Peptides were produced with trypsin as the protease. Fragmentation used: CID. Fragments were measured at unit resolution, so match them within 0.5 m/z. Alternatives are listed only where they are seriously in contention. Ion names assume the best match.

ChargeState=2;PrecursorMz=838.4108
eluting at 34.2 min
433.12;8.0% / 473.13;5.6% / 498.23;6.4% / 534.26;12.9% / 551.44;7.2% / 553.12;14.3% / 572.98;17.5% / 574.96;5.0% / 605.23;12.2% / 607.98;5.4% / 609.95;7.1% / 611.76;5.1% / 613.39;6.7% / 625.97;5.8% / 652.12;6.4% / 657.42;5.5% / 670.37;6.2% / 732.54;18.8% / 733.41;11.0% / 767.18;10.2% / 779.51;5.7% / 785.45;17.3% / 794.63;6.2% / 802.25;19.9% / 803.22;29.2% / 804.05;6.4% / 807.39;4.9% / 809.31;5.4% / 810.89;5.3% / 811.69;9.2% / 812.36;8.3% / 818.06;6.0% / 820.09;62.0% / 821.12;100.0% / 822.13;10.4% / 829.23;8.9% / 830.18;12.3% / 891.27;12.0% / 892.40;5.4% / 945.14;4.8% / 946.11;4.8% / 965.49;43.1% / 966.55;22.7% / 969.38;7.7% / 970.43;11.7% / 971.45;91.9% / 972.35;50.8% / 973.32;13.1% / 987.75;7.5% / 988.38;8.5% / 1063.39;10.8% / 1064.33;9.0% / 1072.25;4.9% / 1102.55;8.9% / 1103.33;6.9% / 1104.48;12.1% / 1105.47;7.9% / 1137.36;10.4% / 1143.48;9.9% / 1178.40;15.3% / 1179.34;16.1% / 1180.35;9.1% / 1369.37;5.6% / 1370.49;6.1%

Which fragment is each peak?
433.12 y5+, 498.23 b5+, 534.26 y6+, 605.23 y7+, 613.39 b6+, 652.12 b7-H2O+, 670.37 b7+, 732.54 y16++, 767.18 b8-H2O+, 785.45 b8+, 802.25 y9-H2O+, 803.22 y9-NH3+, 804.05 y9-NH3+ isotope, 820.09 y9+, 829.23 precursor-H2O++, 891.27 y10+, 892.40 y10+ isotope, 988.38 y11-H2O+, 1063.39 y12+, 1064.33 y12+ isotope, 1178.40 y13+

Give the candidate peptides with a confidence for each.
IVDGLDGDASQATTAGGK 99%